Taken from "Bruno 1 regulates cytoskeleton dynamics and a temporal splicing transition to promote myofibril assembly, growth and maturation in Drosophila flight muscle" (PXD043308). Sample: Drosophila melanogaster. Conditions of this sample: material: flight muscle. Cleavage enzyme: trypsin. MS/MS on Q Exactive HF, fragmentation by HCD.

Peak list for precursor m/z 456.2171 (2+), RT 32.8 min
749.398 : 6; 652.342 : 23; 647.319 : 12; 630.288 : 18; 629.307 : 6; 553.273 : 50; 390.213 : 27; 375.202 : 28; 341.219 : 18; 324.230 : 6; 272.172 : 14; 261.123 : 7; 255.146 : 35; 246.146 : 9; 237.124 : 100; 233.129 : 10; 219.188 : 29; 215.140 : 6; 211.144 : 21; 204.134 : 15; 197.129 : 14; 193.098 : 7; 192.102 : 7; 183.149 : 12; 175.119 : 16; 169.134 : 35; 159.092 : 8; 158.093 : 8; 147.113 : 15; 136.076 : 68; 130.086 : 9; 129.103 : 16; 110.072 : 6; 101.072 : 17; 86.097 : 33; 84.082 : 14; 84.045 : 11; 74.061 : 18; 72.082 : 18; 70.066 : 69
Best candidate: TYQEWGK [99%]
Theoretical neutral mass: 910.4185 Da
Mass error: +1.3 ppm
Explained intensity: 42%
Neutral mass: 910.420 Da
Peak identities: a(1) = 74.06; E-H2O immonium = 84.05; K-NH3 immonium = 84.08; Q immonium = 101.07; y(1)-H2O = 129.10; y(1)-NH3 = 130.09; Y immonium = 136.08; y(1) = 147.11; W immonium = 159.09; y(2) = 204.13; a(2) = 237.12; y(3) = 390.21; y(5)-H2O = 629.31; y(5)-NH3 = 630.29; y(5) = 647.32